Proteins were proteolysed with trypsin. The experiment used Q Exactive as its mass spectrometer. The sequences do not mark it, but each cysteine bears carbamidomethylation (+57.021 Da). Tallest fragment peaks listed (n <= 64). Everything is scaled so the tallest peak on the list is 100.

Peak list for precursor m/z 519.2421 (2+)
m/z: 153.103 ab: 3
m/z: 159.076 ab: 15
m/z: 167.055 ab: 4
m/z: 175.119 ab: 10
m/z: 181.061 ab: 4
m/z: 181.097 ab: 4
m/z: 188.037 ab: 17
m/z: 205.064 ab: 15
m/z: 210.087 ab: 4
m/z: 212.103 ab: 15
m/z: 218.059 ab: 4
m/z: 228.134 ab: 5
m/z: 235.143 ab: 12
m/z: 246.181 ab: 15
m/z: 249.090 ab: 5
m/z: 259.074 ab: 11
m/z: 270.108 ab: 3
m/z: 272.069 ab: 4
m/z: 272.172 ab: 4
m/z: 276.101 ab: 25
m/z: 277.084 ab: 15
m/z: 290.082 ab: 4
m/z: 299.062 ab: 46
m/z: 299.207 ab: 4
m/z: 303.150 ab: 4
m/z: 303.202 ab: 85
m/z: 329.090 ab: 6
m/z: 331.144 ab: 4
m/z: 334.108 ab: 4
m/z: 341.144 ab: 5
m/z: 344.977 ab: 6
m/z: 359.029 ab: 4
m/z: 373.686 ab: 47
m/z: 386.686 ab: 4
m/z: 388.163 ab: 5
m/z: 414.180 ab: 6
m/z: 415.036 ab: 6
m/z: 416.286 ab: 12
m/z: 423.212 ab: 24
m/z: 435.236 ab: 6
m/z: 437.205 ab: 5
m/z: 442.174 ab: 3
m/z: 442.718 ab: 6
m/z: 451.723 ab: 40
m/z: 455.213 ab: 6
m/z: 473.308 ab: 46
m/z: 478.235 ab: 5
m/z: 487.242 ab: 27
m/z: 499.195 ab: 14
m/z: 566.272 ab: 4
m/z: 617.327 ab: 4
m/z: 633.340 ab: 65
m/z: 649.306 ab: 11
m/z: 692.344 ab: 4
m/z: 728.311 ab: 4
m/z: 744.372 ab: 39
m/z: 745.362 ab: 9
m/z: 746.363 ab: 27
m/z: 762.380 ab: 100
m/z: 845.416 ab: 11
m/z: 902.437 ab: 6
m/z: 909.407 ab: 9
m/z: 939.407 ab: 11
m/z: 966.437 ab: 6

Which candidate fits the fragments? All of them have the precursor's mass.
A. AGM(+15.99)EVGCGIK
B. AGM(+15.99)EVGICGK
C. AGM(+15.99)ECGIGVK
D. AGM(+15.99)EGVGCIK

C, that is, AGM(+15.99)ECGIGVK. Matched b and y ions per candidate: 6 for A, 6 for B, 9 for C and 6 for D.

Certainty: 99%
Marked peaks:
GM(+15.99) internal 205.06
b3-CH4SO 212.10
CG internal 218.06
GIG internal 228.13
y2 246.18
M(+15.99)E-CO internal 249.09
M(+15.99)E-H2O internal 259.07
EC-H2O internal 272.07
b3 276.10
M(+15.99)E internal 277.08
EC internal 290.08
y3 303.20
CGI internal 331.14
GM(+15.99)E internal 334.11
b4-CH4SO 341.14
CGIG internal 388.16
y4 416.29
y8-CH4SO++ 423.21
y8++ 455.21
y5 473.31
precursor-CH4SO++ 487.24
y6 633.34
y7-H2O 744.37
y7-NH3 745.36
y7 762.38
y8-CH4SO 845.42
y9-CH4SO 902.44
y9 966.44